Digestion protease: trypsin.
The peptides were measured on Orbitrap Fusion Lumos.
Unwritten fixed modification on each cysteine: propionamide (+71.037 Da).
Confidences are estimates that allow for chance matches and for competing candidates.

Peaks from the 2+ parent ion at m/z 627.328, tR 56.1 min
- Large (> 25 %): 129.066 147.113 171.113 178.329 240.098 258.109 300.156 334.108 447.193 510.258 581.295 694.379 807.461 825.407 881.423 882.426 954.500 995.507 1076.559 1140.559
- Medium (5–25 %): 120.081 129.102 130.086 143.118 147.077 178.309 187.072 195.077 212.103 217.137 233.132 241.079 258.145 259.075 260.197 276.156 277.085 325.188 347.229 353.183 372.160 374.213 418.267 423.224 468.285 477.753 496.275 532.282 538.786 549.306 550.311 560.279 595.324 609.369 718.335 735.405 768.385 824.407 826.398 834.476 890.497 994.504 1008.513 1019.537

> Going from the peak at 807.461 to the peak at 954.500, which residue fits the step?
The peaks are 147.039 apart, matching methionine (M) with oxidation with residue mass 147.035.

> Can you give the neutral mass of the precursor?
A neutral mass of 1252.641 Da follows from (m/z − 1.00728) × 2.

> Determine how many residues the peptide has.
11 amino acid residues.

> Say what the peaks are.
- y1, 147.113
- y2, 276.156
- y3, 423.224
- y4, 510.258
- y5, 581.295
- y6, 694.379
- y7, 807.461
- y8, 954.500
- y8++, 477.753
- y10, 1140.559
- b2, 171.113
- b3, 300.156
- b4, 447.193
- b5, 560.279
- y1-H2O, 129.102
- y1-NH3, 130.086
- y2-H2O, 258.145
- y8-CH4SO, 890.497
- y9-CH4SO, 1019.537
- y10-CH4SO, 1076.559
- b5-CH4SO, 496.275
- a2, 143.118
- a5, 532.282
- prec-CH4SO++, 595.324
- internal GE, 187.072
- internal EM[+15.9949]-H2O, 259.075
- internal EM[+15.9949], 277.085
- internal GEM[+15.9949], 334.108
- internal M[+15.9949]LL, 374.213
- imm(F), 120.081

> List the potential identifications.
LGEM[+15.9949]LLASFEK - secure, 99%